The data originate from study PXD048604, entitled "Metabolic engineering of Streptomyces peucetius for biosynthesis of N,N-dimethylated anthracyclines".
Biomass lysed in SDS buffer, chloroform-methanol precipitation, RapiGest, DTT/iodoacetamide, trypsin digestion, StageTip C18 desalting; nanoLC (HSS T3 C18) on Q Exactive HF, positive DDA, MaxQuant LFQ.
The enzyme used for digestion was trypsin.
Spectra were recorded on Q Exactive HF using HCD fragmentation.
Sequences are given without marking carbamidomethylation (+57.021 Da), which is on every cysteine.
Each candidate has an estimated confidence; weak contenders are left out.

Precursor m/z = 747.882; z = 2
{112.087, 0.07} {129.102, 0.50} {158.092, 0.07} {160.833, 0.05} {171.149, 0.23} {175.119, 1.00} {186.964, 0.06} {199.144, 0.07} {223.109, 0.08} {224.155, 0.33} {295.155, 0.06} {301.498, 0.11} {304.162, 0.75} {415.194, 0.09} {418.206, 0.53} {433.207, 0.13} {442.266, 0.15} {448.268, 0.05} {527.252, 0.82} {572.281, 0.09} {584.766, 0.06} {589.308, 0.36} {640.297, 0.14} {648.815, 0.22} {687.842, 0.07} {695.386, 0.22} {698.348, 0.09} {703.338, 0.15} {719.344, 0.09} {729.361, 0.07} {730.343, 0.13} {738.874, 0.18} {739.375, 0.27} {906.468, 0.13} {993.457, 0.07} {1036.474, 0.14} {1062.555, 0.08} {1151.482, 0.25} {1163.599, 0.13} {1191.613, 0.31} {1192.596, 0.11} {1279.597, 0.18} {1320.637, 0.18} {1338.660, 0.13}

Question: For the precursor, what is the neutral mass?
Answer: A neutral mass of 1493.749 Da follows from (m/z − 1.00728) × 2.

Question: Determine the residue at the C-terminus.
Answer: That is arginine (R).

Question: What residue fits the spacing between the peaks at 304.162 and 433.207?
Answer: The match is glutamate (E): gap 129.045, residue mass 129.043.

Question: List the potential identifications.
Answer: VVKDSYVDREER
ID confidence: very strong, 99%
Lower-ranked matches: none

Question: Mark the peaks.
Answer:
112.087 → immonium R-17
158.092 → y1-17
171.149 → a2
175.119 → y1
199.144 → b2
304.162 → y2
415.194 → y3-18
433.207 → y3
442.266 → b4
527.252 → y8(2+)
572.281 → y4-17
584.766 → y9(2+)
589.308 → y4
640.297 → y10-17(2+)
648.815 → y10(2+)
698.348 → y11(2+)
738.874 → precursor-18(2+)
739.375 → precursor-17(2+)
906.468 → b8
1036.474 → y8-17
1062.555 → b9
1191.613 → b10
1279.597 → y10-17
1320.637 → b11

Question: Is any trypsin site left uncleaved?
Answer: Total missed: 2 (after K3 and R9).

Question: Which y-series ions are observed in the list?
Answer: y1, y2, y3, y4, y8, y9, y10 and y11.

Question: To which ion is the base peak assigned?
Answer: The ion observed at m/z 175.119 is y1. It represents the last residue (R), charge 1+.